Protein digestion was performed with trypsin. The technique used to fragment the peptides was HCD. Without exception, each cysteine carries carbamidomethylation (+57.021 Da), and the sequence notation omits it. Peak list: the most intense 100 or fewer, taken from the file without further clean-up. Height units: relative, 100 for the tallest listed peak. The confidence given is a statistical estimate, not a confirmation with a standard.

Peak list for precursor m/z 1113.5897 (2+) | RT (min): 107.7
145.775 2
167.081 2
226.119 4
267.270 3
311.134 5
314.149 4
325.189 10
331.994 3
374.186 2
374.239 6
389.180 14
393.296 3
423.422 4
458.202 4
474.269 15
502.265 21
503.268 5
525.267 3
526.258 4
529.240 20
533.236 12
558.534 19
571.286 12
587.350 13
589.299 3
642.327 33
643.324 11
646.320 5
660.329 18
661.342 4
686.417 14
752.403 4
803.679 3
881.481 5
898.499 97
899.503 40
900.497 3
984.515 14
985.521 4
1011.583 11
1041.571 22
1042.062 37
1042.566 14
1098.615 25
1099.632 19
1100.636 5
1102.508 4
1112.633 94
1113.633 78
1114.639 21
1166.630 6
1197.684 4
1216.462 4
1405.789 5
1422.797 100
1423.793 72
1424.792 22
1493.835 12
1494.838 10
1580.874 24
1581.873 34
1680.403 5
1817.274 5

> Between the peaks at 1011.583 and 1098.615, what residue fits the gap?
The spacing of 87.032 matches serine (S), whose residue mass is 87.032.

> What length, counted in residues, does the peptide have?
Its length is 21 residues.

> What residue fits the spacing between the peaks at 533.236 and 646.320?
The gap equals 113.084 and corresponds to leucine or isoleucine (L/I), which has a residue mass of 113.084.

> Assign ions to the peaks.
374.24 y3 +NLK | 587.35 y5 +NV | 686.42 y6 +V | 898.50 y8 +PD | 1011.58 y9 +I | 1098.62 y10 +S | 1197.68 y11 +V | 1422.80 y13 +PQ | 1493.84 y14 +A | 1580.87 y15 +S | 1041.57 y20 2+ | 533.24 b5 | 646.32 b6 +I | 881.48 y8-NH3 | 311.13 b3-H2O | 458.20 b4-H2O | 226.12 PQ internal | 325.19 PQV internal | 389.18 PSFG internal | 502.27 PSFGI internal | 525.27 PDVNV internal | 589.30 PSFGIS internal | 503.27 PSFGI internal isotope | 899.50 y8 isotope | 1423.79 y13 isotope | 1424.79 y13 2nd isotope | 1494.84 y14 isotope | 1581.87 y15 isotope

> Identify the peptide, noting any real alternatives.
[+43.0058]-TPSFGISAPQVSIPDVNVNLK (0.99)